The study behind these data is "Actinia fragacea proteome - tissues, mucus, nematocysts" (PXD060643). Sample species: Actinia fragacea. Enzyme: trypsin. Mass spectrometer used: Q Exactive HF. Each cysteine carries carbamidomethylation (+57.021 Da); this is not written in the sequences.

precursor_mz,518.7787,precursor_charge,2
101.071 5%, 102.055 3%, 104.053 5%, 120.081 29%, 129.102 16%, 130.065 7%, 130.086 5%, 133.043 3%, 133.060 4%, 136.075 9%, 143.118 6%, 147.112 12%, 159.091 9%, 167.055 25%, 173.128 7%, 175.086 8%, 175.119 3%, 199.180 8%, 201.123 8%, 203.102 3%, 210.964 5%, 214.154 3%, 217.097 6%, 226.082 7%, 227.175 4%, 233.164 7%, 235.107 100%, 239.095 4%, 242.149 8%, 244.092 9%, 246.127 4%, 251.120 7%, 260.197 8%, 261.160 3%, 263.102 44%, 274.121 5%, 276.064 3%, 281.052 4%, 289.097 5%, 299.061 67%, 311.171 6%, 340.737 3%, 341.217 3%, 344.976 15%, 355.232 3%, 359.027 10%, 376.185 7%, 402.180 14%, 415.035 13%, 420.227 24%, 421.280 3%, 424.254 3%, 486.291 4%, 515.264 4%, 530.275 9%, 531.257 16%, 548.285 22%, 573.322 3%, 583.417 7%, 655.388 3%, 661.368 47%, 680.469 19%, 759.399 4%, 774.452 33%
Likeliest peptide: DFIIQCLK, 0.99
Modified residues: only the fixed ones; Calculated mass: 1035.5423 Da; Mass error: +0.5 ppm; Matched intensity: 59%; Bond coverage: 6 of 7; Protein match: mitogen-activated protein kinase kinase (LOC116288722, A0A6P8HFQ3); Residues: 295-302; Stretches of unproven order: D1-F2
Peak labels: 101.071 -> immonium Q, 120.081 -> immonium F, 129.102 -> y1-H2O, 130.086 -> y1-NH3, 133.043 -> immonium C(cam), 147.112 -> y1, 199.180 -> internal II-CO, 214.154 -> internal IQ-CO, 227.175 -> internal II, 233.164 -> internal FI-CO, 235.107 -> a2, 242.149 -> internal IQ, 246.127 -> internal CL-CO, 260.197 -> y2, 261.160 -> internal FI, 263.102 -> b2, 274.121 -> internal CL, 289.097 -> internal QC, 355.232 -> internal IIQ, 376.185 -> b3, 402.180 -> internal IQC, 420.227 -> y3, 515.264 -> internal IIQC, 530.275 -> y4-H2O, 531.257 -> y4-NH3, 548.285 -> y4, 661.368 -> y5, 774.452 -> y6